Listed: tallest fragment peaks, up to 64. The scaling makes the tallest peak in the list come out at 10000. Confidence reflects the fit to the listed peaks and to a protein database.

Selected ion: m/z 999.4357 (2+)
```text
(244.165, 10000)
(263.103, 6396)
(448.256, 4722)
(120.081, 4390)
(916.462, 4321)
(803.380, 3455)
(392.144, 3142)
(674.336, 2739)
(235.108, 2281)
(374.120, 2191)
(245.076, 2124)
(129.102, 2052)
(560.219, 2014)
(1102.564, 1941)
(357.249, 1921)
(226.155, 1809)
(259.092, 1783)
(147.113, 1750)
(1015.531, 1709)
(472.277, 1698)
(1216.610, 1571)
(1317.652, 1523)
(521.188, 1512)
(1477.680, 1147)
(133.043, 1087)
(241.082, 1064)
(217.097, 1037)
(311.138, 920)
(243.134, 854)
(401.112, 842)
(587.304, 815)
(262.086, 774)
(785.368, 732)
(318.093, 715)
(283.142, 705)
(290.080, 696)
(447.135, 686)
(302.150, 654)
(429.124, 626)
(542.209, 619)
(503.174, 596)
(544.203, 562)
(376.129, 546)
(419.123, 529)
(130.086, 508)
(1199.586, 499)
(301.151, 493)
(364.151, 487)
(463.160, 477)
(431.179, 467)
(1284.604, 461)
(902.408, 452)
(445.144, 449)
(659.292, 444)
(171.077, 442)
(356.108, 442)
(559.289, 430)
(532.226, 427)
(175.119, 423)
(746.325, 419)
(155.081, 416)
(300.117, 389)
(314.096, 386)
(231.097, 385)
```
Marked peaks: 147.113 is y(1) +K; 244.165 is y(2) +P; 357.249 is y(3) +L; 472.277 is y(4) +D; 587.304 is y(5) +D; 674.336 is y(6) +S; 803.380 is y(7) +E; 916.462 is y(8) +I; 1015.531 is y(9) +V; 1102.564 is y(10) +S; 1216.610 is y(11) +N; 1317.652 is y(12) +T; 1477.680 is y(13) +C[Carbamidomethyl]; 263.103 is b(2) +FD; 392.144 is b(3) +E; 521.188 is b(4) +E; 129.102 is y(1)-18; 130.086 is y(1)-17; 226.155 is y(2)-18; 785.368 is y(7)-18; 1199.586 is y(11)-17; 503.174 is b(4)-18; 235.108 is a(2); 364.151 is a(3); 231.097 is int(EE-28); 241.082 is int(EE-18); 243.134 is int(IE); 245.076 is int(DE); 259.092 is int(EE); 262.086 is int(C[Carbamidomethyl]T); 283.142 is int(NSV-18); 290.080 is int(EC[Carbamidomethyl]); 301.151 is int(NSV); 318.093 is int(SDD); 356.108 is int(DEE-18); 374.120 is int(DEE); 376.129 is int(C[Carbamidomethyl]TN); 401.112 is int(EEC[Carbamidomethyl]-18); 419.123 is int(EEC[Carbamidomethyl]); 431.179 is int(SDDL); 447.135 is int(ESDD); 463.160 is int(C[Carbamidomethyl]TNS); 120.081 is immonium F; 133.043 is immonium C(cam)
Candidates, best first:
#1 FDEEC[Carbamidomethyl]TNSVIESDDLPK - 99%
Modifications: carbamidomethylation on C5; Formula: C83H128N20O35S; Calculated monoisotopic mass: 1996.8572 Da; Explained intensity: 82%; Backbone bonds with an ion: 15 of 16; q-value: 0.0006; Source protein: Spondin-1 (LOC118263364, A0A9R0E9Z2); Protein positions: 102-118; Protein's organism: Spodoptera frugiperda; Measured neutral mass: 1996.857 Da

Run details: Species in the dataset: Spodoptera frugiperda and Trichoplusia ni. Experimental condition: strain: Sf21; material: cells; extract: tryptic peptides, high pH reversed-phase prefractionated; method: MaxQuant Andromeda peak list, HCD FTMS. The protein sample was treated with trypsin for digestion. Where isotope peaks gave a fragment's charge, it was converted to its singly charged m/z.